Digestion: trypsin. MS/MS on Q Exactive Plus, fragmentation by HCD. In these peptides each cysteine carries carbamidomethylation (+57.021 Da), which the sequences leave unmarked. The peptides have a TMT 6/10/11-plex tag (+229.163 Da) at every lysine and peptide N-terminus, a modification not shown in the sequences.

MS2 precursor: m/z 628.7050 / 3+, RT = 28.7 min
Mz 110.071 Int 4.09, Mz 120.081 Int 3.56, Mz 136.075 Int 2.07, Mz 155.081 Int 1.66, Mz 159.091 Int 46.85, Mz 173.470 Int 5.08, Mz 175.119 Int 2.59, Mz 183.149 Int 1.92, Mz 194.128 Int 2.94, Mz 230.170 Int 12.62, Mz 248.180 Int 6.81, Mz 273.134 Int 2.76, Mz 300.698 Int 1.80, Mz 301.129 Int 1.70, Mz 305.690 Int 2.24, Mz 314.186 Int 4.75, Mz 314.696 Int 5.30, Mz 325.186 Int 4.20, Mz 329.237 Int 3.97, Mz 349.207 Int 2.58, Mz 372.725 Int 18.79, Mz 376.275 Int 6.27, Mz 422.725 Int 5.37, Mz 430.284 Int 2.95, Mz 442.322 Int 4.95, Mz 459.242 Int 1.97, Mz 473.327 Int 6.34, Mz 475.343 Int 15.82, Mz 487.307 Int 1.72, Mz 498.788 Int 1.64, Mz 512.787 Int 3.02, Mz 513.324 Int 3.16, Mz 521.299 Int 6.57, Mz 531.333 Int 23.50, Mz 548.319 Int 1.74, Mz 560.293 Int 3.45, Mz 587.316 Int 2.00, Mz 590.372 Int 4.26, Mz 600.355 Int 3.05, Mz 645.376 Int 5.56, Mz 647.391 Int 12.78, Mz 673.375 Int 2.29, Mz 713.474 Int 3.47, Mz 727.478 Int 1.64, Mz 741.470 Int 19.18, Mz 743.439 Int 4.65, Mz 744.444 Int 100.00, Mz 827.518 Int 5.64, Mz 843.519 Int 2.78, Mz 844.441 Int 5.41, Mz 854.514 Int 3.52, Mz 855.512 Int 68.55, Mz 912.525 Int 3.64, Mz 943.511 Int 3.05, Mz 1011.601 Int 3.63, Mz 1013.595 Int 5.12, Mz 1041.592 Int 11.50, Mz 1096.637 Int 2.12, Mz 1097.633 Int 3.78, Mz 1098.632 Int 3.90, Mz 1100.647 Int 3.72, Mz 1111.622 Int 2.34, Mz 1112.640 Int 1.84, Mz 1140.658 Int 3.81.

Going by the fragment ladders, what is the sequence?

The precursor ion at m/z 628.7050 carries charge 3+, so its neutral mass is 1883.093 Da.

y ladder, starting at 19.018 for water plus a proton, read from the C-terminus:
y2 475.343: +456.325 = perhaps K(+229.16) + V (order unknown)
y3 590.372: +115.029 = D
y4 647.391: +57.019 = G
y5 744.444: +97.053 = P
y6 843.519: +99.075 = V
Spacing between the final y ion and MH+: 1040.58 = an unresolved gap

The b-ion series, read from the N-terminus, with a start of 1.007 (one proton):
b1 329.237: +328.230 = V with the terminal +229.16
b2 430.284: +101.047 = T
b3 531.333: +101.049 = T
b5 741.470: +210.137 = perhaps L/I + P (order unknown)
b6 855.512: +114.042 = N
b7 1041.592: +186.080 = W
b8 1140.658: +99.066 = V

Sequence with mass gaps: VTT<gap 210.137>NWVPGD<gap 456.325>.

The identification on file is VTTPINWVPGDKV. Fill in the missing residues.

210.137 Da is PI, whose residues add up to 210.137.
456.325 Da is K(tmt)V, whose residues add up to 456.326.
Its calculated mass is 1883.092 Da, and the precursor gives 1883.093.

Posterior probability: 99%
Annotated peaks:
155.081: internal PG
159.091: imm W
230.170: whole tag
273.134: internal NW-CO
301.129: internal NW
325.186: internal PIN
329.237: b(1)
372.725: y(5)^2+
430.284: b(2)
475.343: y(2)
513.324: b(3)-H2O
531.333: b(3)
590.372: y(3)
647.391: y(4)
713.474: a(5)
741.470: b(5)
744.444: y(5)
827.518: a(6)
843.519: y(6)
855.512: b(6)
1013.595: a(7)
1041.592: b(7)
1140.658: b(8)